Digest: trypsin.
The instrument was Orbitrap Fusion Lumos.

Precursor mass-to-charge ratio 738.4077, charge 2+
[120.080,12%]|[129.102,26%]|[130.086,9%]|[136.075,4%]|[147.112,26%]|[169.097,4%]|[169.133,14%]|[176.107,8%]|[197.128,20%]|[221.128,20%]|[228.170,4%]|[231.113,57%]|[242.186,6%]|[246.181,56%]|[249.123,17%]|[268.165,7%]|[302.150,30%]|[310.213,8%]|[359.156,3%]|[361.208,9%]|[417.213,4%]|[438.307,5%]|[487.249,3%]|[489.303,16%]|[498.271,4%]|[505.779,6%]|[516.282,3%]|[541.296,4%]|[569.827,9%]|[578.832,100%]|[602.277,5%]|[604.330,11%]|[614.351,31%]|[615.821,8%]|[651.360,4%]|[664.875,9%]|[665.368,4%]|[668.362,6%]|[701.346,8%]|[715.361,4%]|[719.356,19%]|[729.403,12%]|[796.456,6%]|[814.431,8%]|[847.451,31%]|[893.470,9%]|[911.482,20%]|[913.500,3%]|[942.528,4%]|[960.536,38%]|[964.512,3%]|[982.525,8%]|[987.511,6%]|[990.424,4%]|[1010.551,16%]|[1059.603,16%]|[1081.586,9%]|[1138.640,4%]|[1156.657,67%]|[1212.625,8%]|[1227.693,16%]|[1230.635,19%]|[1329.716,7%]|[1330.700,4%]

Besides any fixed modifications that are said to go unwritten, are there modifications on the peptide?
No, none to report.

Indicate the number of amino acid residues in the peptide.
13 amino acid residues.

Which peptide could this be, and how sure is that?
FTAPVIKDDKDVK
P(correct): 99%

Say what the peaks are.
{"y1": 147.112, "y2": 246.181, "y3": 361.208, "y4": 489.303, "y5": 604.330, "y6": 719.356, "y7": 847.451, "y8": 960.536, "y9": 1059.603, "y10": 1156.657, "y10^2+": 578.832, "y11": 1227.693, "y11^2+": 614.351, "y12^2+": 664.875, "b2": 249.123, "b4": 417.213, "b5": 516.282, "b9": 987.511, "b11": 1230.635, "b11^2+": 615.821, "b12": 1329.716, "y1-H2O": 129.102, "y1-NH3": 130.086, "y2-H2O": 228.170, "y6-H2O": 701.346, "y8-H2O": 942.528, "y10-H2O": 1138.640, "y10-H2O^2+": 569.827, "b2-H2O": 231.113, "b3-H2O": 302.150, "b5-H2O": 498.271, "b11-H2O": 1212.625, "a2": 221.128, "p-H2O^2+": 729.403, "int. AP": 169.097, "int. PV-CO": 169.133, "int. PV": 197.128, "int. IK": 242.186, "int. APV": 268.165, "int. PVI": 310.213, "int. KDD": 359.156, "int. PVIK": 438.307, "int. KDDK": 487.249, "int. PVIKDD": 668.362, "immonium F": 120.080}

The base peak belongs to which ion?
The ion observed at m/z 578.832 is y10^2+. It represents the last 10 residues (PVIKDDKDVK), charge 2+.

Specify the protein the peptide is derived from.
Energy transducer TonB (CTM59_03910, A0A2M8TMU7), residues 117 to 129 (not unique: other genes encoding it, 5).